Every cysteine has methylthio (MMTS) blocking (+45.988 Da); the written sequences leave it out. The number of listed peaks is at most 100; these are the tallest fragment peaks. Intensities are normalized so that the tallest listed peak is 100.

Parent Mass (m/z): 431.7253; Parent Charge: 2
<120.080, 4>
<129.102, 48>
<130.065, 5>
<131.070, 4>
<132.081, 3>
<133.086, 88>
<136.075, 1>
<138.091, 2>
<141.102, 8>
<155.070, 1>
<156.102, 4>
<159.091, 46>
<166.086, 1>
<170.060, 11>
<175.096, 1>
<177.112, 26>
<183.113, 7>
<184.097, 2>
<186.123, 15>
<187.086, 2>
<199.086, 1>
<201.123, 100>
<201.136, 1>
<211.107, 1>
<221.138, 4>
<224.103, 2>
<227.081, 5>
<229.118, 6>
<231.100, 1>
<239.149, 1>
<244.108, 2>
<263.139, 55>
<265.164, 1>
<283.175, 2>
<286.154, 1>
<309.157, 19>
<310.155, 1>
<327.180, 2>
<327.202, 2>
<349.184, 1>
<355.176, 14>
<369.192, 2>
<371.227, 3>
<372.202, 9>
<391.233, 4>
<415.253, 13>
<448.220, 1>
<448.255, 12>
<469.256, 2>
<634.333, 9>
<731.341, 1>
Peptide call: DLWGKPF
Conf.: very likely, 95%
Also possible: none in contention
Modifications: none
Mass error: -2.8 ppm
Bond coverage: 5 of 6
Species: Marchantia polymorpha
Specificity: one end was not made by the enzyme
Order taken from the database: D1-L2
Identified fragments:
| m/z | ion |
|---|---|
| 120.08 | imm. F |
| 159.09 | imm. W |
| 166.09 | y1 |
| 186.12 | internal-GK |
| 201.12 | a2 |
| 211.11 | b2-18 |
| 229.12 | b2 |
| 244.11 | internal-WG |
| 263.14 | y2 |
| 283.18 | internal-GKP |
| 309.16 | y5-17^2 |
| 349.18 | b6^2 |
| 372.20 | internal-WGK |
| 391.23 | y3 |
| 448.26 | y4 |
| 469.26 | internal-WGKP |
| 634.33 | y5 |

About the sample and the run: Source organism: Marchantia polymorpha. Protease for the digest: trypsin. Precursors were fragmented using HCD; instrument: Orbitrap Exploris 480.